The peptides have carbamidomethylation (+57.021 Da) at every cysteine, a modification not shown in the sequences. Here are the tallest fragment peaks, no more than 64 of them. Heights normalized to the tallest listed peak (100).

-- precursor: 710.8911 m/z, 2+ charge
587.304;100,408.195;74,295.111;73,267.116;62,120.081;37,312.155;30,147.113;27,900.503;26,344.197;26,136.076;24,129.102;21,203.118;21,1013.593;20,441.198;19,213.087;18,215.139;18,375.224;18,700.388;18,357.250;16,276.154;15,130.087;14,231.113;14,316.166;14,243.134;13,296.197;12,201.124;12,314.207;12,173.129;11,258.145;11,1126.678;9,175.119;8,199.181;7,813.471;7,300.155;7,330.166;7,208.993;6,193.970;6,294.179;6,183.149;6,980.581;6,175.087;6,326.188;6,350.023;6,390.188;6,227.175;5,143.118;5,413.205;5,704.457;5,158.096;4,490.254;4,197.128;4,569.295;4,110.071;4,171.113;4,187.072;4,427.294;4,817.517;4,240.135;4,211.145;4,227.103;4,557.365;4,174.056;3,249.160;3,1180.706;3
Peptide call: M(ox)FLLSLLPDVEK (confidence 99%)
Chemical formula: C66H109N13O19S; Calculated mass: 1419.7683 Da; Precursor mass error: -0.5 ppm; Share of listed intensity explained: 76%; Bonds covered: 10 of 11; Precursor neutral mass: 1419.768 Da
Fragment assignments:
587.304;100 y5,408.195;74 b3,295.111;73 b2,267.116;62 a2,120.081;37 immonium F,312.155;30 int. PDV,147.113;27 y1,900.503;26 y8,344.197;26 b3-CH4SO,136.076;24 ?,129.102;21 y1-H2O,203.118;21 ?,1013.593;20 y9,441.198;19 int. PDVE,213.087;18 int. PD,215.139;18 ?,375.224;18 y3,700.388;18 y6,357.250;16 ?,276.154;15 y2,130.087;14 y1-NH3,231.113;14 b2-CH4SO,316.166;14 ?,243.134;13 ?,296.197;12 int. LLS-H2O,201.124;12 int. LS,314.207;12 int. LLS,173.129;11 int. LS-CO,258.145;11 y2-H2O,1126.678;9 y10,175.119;8 ?,199.181;7 int. LL-CO,813.471;7 y7,300.155;7 ?,330.166;7 ?,208.993;6 ?,193.970;6 ?,294.179;6 ?,183.149;6 int. LP-CO,980.581;6 ?,175.087;6 ?,326.188;6 ?,350.023;6 ?,390.188;6 b3-H2O,227.175;5 int. LL,143.118;5 ?,413.205;5 ?,704.457;5 ?,158.096;4 ?,490.254;4 y4,197.128;4 ?,569.295;4 y5-H2O,110.071;4 ?,171.113;4 ?,187.072;4 ?,427.294;4 int. LLSL,817.517;4 ?,240.135;4 ?,211.145;4 int. LP,227.103;4 ?,557.365;4 ?,174.056;3 ?,249.160;3 ?,1180.706;3 ?

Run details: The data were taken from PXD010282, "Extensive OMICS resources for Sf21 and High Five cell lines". Species listed for the study: Spodoptera frugiperda and Trichoplusia ni. Sample conditions: strain: Sf21; material: cells; extract: tryptic peptides, high pH reversed-phase prefractionated; method: MaxQuant Andromeda peak list, HCD FTMS. The protease here was trypsin. These are deconvoluted peaks, so an ion of higher charge, the precursor included, can appear at its 1+ m/z.